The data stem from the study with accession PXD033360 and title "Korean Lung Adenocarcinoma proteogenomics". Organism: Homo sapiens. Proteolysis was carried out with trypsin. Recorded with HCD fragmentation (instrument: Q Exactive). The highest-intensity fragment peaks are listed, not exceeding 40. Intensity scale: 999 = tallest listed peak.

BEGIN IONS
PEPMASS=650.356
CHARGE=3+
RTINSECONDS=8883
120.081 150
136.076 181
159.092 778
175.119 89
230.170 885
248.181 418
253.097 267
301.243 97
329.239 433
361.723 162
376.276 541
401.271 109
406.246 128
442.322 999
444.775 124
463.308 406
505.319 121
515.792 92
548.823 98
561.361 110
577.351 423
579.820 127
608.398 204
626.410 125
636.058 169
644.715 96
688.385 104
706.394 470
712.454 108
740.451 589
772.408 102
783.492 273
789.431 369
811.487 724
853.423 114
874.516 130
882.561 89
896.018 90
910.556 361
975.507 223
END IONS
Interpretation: [TMT6plex]-VLPSNAVWM[Oxidation]ENSK[TMT6plex]
Estimated probability: 0.99
Chemical formula: C81[13C]8H143N19[15N]2O25S | Calculated monoisotopic mass: 1948.0494 Da | Explained intensity: 75% | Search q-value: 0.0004 | Source protein: Acyl-coenzyme A thioesterase 9, mitochondrial (ACOT9, Q9Y305) | Location: 280-292 | Neutral mass: 1948.046 Da | Residues whose order the peaks leave open: P3-S4
Assigned peaks: 376.28 -> y1, 463.31 -> y2, 577.35 -> y3, 706.39 -> y4, 853.42 -> y5, 329.24 -> b1, 442.32 -> b2, 626.41 -> b4, 740.45 -> b5, 811.49 -> b6, 910.56 -> b7, 688.39 -> y4-H2O, 789.43 -> y5-CH4SO, 975.51 -> y6-CH4SO, 608.40 -> b4-H2O, 301.24 -> a1, 712.45 -> a5, 783.49 -> a6, 882.56 -> a7, 159.09 -> imm. W, 230.17 -> tag ion